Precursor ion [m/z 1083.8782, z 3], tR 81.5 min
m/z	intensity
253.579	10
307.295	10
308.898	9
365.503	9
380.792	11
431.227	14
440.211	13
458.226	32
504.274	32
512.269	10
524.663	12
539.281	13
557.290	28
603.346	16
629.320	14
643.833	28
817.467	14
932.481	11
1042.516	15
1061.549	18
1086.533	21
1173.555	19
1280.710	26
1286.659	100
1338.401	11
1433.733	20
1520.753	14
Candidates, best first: {"VTGAEVPTPYAVGLENMSFPQEDTIVSQAAK": "very likely"}
Calculated mass: 3248.5911 Da
Error: +6.7 ppm
Bonds covered: 10 of 30
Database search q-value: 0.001
Protein match: Pyruvate dehydrogenase E1 component subunit beta (ASPBRDRAFT_119327, A0A1L9UUK3)
Protein positions: 343-373
Observed mass: 3248.613 Da
Order not shown by the fragments: V1-E5, P7-A11, V12-M17, P20-Q21, E22-D23, T24-I25, S27-K31
Fragment matches:
- y5, 504.274
- y6, 603.346
- y8, 817.467
- y10, 1061.549
- y12, 1286.659
- y12++, 643.833
- y13, 1433.733
- y14, 1520.753
- b5, 458.226
- b6, 557.290
- b11, 1086.533
- b5-H2O, 440.211
- b6-H2O, 539.281
- internal-PYAV, 431.227

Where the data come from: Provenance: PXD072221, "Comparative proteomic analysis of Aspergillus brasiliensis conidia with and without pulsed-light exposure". Derived from Aspergillus brasiliensis CBS 101740. Sample details: strain: CBS 101740; material: conidia; treatment: pulsed light; dose: 1.24 J/cm2. The digest was prepared with trypsin. Note that the instrument was Q Exactive HF.